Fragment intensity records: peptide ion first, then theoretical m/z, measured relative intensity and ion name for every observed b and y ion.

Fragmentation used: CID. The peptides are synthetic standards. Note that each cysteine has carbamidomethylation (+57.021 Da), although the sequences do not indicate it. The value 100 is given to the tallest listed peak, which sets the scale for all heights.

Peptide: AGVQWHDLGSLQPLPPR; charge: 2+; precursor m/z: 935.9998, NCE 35
964.464 : 100 "b9"
964.557 : 100 "y9"
1329.727 : 85 "y12"
1192.668 : 85 "y11"
907.442 : 78 "b8"
907.536 : 78 "y8"
1502.775 : 76 "b14"
579.361 : 75 "y5"
1292.638 : 70 "b12"
1077.641 : 62 "y10"
369.224 : 58 "y3"
707.420 : 41 "y6"
794.358 : 37 "b7"
679.331 : 27 "b6"
1164.580 : 23 "b11"
758.407 : 23 "y13++"
1515.807 : 21 "y13"
871.970 : 21 "y15++"
900.481 : 17 "y16++"
820.504 : 17 "y7"
822.436 : 17 "y14++"
665.367 : 16 "y12++"
800.418 : 14 "b15++"
542.272 : 13 "b5"
1051.496 : 11 "b10"
482.309 : 5 "y4"
356.193 : 3 "b4"
1389.691 : 3 "b13"
1599.828 : 3 "b15"
1696.881 : 2 "b16"
454.225 : 2 "b8++"
454.272 : 2 "y8++"
526.251 : 2 "b10++"
695.349 : 2 "b13++"
272.172 : 1 "y2"
1643.865 : 1 "y14"
539.324 : 1 "y10++"
1742.934 : 1 "y15"

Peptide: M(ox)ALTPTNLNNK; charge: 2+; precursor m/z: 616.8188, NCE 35
800.426 : 100 "y7"
901.474 : 69 "y8"
433.212 : 36 "b4"
332.164 : 24 "b3"
1014.558 : 19 "y9"
219.080 : 12 "b2"
488.283 : 9 "y4"
602.326 : 9 "y5"
858.439 : 6 "b8"
375.199 : 6 "y3"
543.301 : 6 "y10++"
1086.525 : 5 "b10"
703.373 : 4 "y6"
400.717 : 4 "y7++"
507.783 : 4 "y9++"
1085.595 : 4 "y10"
972.482 : 3 "b9"
530.264 : 3 "b5"
745.355 : 2 "b7"
451.241 : 1 "y8++"
631.312 : 1 "b6"
261.156 : 1 "y2"
352.190 : 1 "y6++"

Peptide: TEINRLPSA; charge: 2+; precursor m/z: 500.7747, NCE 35
727.410 : 100 "b6"
770.452 : 74 "y7"
274.140 : 70 "y3"
231.098 : 44 "b2"
456.251 : 32 "b8++"
657.368 : 32 "y6"
412.735 : 19 "b7++"
385.730 : 16 "y7++"
387.224 : 11 "y4"
614.326 : 10 "b5"
344.182 : 10 "b3"
543.325 : 7 "y5"
458.225 : 4 "b4"
177.087 : 2 "y2"
450.251 : 1 "y8++"
364.208 : 1 "b6++"
911.495 : 1 "b8"
899.495 : 1 "y8"
824.462 : 1 "b7"
272.166 : 1 "y5++"
329.188 : 1 "y6++"
307.666 : 1 "b5++"

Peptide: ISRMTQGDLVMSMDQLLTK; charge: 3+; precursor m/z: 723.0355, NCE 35
935.487 : 100 "y8"
960.473 : 95 "b17++"
551.290 : 74 "b10++"
1066.527 : 73 "y9"
533.767 : 62 "y9++"
1002.504 : 58 "b9"
848.455 : 58 "y7"
1010.997 : 51 "b18++"
903.931 : 47 "b16++"
660.326 : 34 "b12++"
1101.572 : 33 "b10"
717.371 : 31 "b6"
717.414 : 31 "y6"
602.387 : 31 "y5"
248.160 : 29 "y2"
847.389 : 25 "b15++"
616.810 : 25 "b11++"
501.755 : 23 "b9++"
474.329 : 22 "y4"
361.245 : 21 "y3"
783.360 : 21 "b14++"
889.420 : 16 "b8"
445.213 : 12 "b8++"
583.301 : 12 "y10++"
488.265 : 10 "b4"
905.941 : 9 "y16++"
1165.596 : 9 "y10"
468.247 : 8 "y8++"
357.224 : 8 "b3"
774.393 : 8 "b7"
589.313 : 8 "b5"
697.357 : 6 "y12++"
639.843 : 5 "y11++"
1027.508 : 5 "y18++"
840.421 : 4 "y15++"
1232.613 : 3 "b11"
1319.645 : 3 "b12"
359.189 : 2 "b6++"
359.211 : 2 "y6++"
1450.685 : 1 "b13"
1450.728 : 1 "y13"
295.160 : 1 "b5++"
1578.787 : 1 "y14"
1278.680 : 1 "y11"
1679.834 : 1 "y15"
1393.707 : 1 "y12"

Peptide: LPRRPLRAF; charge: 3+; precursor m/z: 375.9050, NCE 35
262.177 : 100 "b4++"
603.361 : 52 "y5"
458.285 : 35 "y7++"
506.309 : 21 "y4"
367.245 : 19 "b3"
302.184 : 16 "y5++"
506.812 : 14 "y8++"
166.086 : 13 "y1"
445.296 : 10 "b7++"
380.235 : 9 "y6++"
393.224 : 7 "y3"
253.658 : 5 "y4++"
523.346 : 4 "b4"
237.123 : 4 "y2"
211.144 : 3 "b2"
197.116 : 1 "y3++"
759.462 : 1 "y6"
620.399 : 1 "b5"
733.483 : 1 "b6"

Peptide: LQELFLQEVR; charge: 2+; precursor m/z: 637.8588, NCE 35
1033.568 : 100 "y8"
791.441 : 66 "y6"
644.373 : 38 "y5"
904.525 : 36 "y7"
531.289 : 34 "y4"
371.193 : 23 "b3"
242.150 : 23 "b2"
403.230 : 21 "y3"
484.277 : 18 "b4"
744.429 : 18 "b6"
1100.599 : 16 "b9"
872.488 : 12 "b7"
274.187 : 10 "y2"
1001.530 : 8 "b8"
581.317 : 8 "y9++"
631.345 : 5 "b5"
517.287 : 2 "y8++"
452.766 : 1 "y7++"
322.690 : 1 "y5++"
1161.626 : 1 "y9"

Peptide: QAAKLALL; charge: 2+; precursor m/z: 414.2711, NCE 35
245.186 : 100 "y2"
429.307 : 51 "y4"
132.102 : 49 "y1"
628.439 : 33 "y6"
557.402 : 19 "y5"
200.103 : 16 "b2"
200.121 : 16 "b4++"
348.724 : 15 "b7++"
696.440 : 14 "b7"
316.223 : 13 "y3"
314.723 : 9 "y6++"
399.235 : 8 "b4"
583.356 : 8 "b6"
350.242 : 4 "y7++"
699.476 : 3 "y7"
271.140 : 2 "b3"
512.319 : 1 "b5"
279.205 : 1 "y5++"